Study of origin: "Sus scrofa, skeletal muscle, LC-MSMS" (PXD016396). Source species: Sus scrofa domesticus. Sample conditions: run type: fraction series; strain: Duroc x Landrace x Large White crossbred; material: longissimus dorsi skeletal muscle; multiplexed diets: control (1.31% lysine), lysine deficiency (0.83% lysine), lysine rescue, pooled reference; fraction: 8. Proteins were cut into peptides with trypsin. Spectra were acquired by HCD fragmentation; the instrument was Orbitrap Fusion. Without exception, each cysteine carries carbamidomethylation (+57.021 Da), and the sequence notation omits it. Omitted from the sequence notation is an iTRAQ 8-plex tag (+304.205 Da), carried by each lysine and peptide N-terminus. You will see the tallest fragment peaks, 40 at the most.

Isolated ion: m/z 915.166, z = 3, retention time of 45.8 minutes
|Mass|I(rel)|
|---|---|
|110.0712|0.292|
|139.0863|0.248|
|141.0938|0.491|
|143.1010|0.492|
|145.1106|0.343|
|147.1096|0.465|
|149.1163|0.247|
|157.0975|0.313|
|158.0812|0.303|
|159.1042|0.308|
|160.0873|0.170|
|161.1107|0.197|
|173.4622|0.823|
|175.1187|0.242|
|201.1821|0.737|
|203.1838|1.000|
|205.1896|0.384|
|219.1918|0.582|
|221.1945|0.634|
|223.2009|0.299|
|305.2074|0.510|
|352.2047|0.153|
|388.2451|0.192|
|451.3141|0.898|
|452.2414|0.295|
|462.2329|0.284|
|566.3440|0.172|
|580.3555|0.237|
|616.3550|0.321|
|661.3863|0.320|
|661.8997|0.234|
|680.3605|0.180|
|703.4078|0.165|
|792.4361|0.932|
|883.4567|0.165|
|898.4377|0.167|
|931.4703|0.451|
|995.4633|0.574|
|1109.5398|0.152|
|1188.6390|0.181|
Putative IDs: {"M[+15.9949]LDAEDIVNTPKPDEK": "90%"}
PTMs: oxidation on M1; Formula: C98[13C]21H199N28[15N]3O39S; Bond coverage: 7 of 15; Measured neutral mass: 2742.476 Da
Fragment ions:
451.31,y1
580.36,y2
792.44,y4
661.39,y6 2+
452.24,b1
680.36,b3
995.46,b6
703.41,y7-NH3 2+
616.36,b3-CH4SO